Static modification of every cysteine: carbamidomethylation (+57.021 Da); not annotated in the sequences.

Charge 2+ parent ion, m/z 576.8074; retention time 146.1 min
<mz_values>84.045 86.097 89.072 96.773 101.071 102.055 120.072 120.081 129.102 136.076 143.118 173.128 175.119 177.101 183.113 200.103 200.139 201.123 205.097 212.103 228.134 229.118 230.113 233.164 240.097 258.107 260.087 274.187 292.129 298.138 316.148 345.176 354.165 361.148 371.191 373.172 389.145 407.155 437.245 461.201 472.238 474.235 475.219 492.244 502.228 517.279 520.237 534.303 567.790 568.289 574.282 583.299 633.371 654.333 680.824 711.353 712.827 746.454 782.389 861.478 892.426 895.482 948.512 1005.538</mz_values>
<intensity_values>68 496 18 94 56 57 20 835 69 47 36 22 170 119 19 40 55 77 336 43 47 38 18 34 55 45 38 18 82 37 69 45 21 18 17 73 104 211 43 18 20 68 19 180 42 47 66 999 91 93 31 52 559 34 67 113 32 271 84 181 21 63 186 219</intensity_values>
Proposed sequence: FGSDIVPYVR
Probability: 0.99
Molecular formula: C54H81N13O15; Intensity explained: 78%; Bond coverage: 9 of 9; Neutral mass: 1151.600 Da; Cleavage: one end was not made by the enzyme; Order not shown by the fragments: none
Fragment annotation:
86.10  imm L/I
120.08  imm F
136.08  imm Y
175.12  y1
177.10  a2
201.12  int. DI-CO
205.10  b2
229.12  int. DI
260.09  int. GSD
274.19  y2
292.13  b3
298.14  int. SDI-H2O
316.15  int. SDI
373.17  int. GSDI
389.15  b4-H2O
407.16  b4
437.25  y3
492.24  a5
502.23  b5-H2O
517.28  y4-NH3
520.24  b5
534.30  y4
568.29  parent-NH3++
633.37  y5
746.45  y6
861.48  y7
948.51  y8
1005.54  y9

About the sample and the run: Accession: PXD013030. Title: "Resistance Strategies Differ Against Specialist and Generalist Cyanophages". Sample conditions: organism: Synechococcus; treatment: cyanophage infection. Proteolytic enzyme: trypsin. The instrument in this experiment was Q Exactive; ions were fragmented by HCD.